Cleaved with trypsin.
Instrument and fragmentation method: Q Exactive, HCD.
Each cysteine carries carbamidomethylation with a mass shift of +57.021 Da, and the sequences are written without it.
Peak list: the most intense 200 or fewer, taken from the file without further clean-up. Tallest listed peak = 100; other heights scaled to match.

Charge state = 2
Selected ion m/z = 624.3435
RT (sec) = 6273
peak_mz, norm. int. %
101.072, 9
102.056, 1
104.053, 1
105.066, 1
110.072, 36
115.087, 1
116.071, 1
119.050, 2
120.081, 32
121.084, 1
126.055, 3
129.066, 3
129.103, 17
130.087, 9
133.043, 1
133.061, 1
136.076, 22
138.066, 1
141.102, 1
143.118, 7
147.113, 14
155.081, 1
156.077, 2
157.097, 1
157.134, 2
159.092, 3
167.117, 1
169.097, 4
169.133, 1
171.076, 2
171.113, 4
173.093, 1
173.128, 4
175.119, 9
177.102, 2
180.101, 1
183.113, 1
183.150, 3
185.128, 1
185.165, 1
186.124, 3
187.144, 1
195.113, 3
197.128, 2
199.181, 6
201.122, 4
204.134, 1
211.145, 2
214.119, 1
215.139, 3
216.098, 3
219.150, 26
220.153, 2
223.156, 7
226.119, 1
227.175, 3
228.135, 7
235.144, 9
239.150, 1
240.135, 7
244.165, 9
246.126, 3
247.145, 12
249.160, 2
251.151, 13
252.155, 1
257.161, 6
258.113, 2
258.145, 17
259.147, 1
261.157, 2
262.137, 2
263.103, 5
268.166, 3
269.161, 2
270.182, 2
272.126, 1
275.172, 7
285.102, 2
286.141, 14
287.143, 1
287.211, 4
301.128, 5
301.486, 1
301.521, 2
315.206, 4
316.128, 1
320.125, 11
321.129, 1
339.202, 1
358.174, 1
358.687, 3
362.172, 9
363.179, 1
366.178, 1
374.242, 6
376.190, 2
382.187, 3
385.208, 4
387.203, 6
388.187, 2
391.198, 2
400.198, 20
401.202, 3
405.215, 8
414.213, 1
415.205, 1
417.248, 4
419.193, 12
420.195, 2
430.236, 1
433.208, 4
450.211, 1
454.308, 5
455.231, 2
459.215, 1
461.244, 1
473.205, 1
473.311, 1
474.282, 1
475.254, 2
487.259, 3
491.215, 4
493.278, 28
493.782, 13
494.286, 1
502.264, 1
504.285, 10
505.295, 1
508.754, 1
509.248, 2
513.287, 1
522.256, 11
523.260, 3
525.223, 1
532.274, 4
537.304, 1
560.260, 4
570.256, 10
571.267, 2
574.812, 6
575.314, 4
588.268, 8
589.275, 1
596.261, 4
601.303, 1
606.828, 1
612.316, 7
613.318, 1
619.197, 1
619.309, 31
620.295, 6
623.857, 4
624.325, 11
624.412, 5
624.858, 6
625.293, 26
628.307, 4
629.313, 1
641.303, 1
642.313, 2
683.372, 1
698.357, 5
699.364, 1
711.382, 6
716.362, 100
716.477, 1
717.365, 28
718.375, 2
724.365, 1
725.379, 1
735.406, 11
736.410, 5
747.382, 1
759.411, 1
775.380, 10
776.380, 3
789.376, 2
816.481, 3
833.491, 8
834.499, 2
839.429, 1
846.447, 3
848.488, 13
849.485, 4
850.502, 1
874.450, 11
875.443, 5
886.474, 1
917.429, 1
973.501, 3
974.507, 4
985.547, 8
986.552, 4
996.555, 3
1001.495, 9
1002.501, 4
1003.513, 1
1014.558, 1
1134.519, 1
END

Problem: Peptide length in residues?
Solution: The peptide is 10 residues long.

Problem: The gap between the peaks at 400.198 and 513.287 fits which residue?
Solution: The gap is 113.089, which matches leucine or isoleucine (L/I), residue mass 113.084.

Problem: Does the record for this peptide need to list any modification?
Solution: No modification to report.

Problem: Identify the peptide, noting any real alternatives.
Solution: VYHIDFVVQK (prob. 0.99)

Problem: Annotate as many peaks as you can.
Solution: [(110.072, "imm. H"), (120.081, "imm. F"), (493.278, "y8^2"), (136.076, "imm. Y"), (400.198, "b3"), (129.103, "y1-H2O"), (258.145, "y2-NH3"), (147.113, "y1"), (493.782, "y8^2+i"), (848.488, "y7"), (874.450, "b7"), (735.406, "y6"), (775.380, "b6"), (362.172, "internal-DFV"), (101.072, "imm. Q"), (130.087, "y1-NH3"), (235.144, "a2"), (985.547, "y8"), (275.172, "y2"), (374.242, "y3"), (574.812, "y9^2"), (257.161, "y2-H2O"), (736.410, "y6+i"), (986.552, "y8+i"), (575.314, "y9^2+i"), (849.485, "y7+i"), (974.507, "b8+i"), (628.307, "b5"), (973.501, "b8"), (776.380, "b6+i"), (401.202, "b3+i"), (382.187, "b3-H2O"), (487.259, "b8^2"), (846.447, "a7"), (475.254, "internal-IDFV"), (376.190, "internal-IDF"), (388.187, "b6^2"), (747.382, "a6"), (513.287, "b4"), (121.084, "imm. F+i"), (473.311, "y4"), (494.286, "y8^2+2i"), (629.313, "b5+i"), (414.213, "internal-YHI"), (259.147, "y2-NH3+i"), (366.178, "internal-HID")]